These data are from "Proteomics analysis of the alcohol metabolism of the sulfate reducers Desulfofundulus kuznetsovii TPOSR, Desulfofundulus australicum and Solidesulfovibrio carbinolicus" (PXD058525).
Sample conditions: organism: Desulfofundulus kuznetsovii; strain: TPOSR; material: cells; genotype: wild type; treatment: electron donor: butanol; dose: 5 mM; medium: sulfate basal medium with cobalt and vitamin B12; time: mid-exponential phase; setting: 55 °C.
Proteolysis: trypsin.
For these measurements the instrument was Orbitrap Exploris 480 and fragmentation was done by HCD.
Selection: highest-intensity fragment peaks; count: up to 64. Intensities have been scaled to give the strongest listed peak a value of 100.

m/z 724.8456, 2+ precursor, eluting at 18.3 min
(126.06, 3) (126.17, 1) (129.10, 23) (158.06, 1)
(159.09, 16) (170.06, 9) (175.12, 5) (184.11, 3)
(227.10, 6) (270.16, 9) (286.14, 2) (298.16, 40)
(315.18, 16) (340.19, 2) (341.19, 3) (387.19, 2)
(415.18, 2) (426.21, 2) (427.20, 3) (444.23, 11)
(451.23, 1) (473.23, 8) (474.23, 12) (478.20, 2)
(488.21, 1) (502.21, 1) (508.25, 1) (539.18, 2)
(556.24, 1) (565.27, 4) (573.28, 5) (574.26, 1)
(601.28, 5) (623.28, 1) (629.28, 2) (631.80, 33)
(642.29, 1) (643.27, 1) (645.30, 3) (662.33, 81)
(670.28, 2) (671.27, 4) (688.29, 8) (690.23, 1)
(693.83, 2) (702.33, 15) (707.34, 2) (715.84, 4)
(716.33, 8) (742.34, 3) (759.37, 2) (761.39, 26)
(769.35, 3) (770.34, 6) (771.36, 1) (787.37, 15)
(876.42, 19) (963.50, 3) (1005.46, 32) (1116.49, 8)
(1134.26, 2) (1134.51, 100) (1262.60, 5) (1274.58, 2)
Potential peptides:
#1 WKEEDVPGGFER [firm, 99%]
Chemical formula: C65H93N17O21; Share of listed intensity explained: 78%; Bond coverage: 10 of 11; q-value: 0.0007; Precursor neutral mass: 1447.677 Da
Identified fragments: 159.09 = imm(W), 175.12 = y1, 298.16 = b2-NH3, 315.18 = b2, 387.19 = KEE internal, 426.21 = b3-H2O, 427.20 = b3-NH3, 444.23 = b3, 451.23 = y3, 488.21 = PGGFE internal, 502.21 = KEED internal, 508.25 = y4, 556.24 = b4-NH3, 565.27 = y5, 629.28 = b11-NH3++, 631.80 = y11++, 645.30 = y6-NH3, 662.33 = y6, 670.28 = b5-H2O, 671.27 = b5-NH3, 688.29 = b5, 715.84 = parent-H2O++, 716.33 = parent-NH3++, 759.37 = a6, 761.39 = y7, 769.35 = b6-H2O, 770.34 = b6-NH3, 787.37 = b6, 876.42 = y8, 1005.46 = y9, 1116.49 = y10-H2O, 1134.51 = y10, 1262.60 = y11, 1274.58 = b11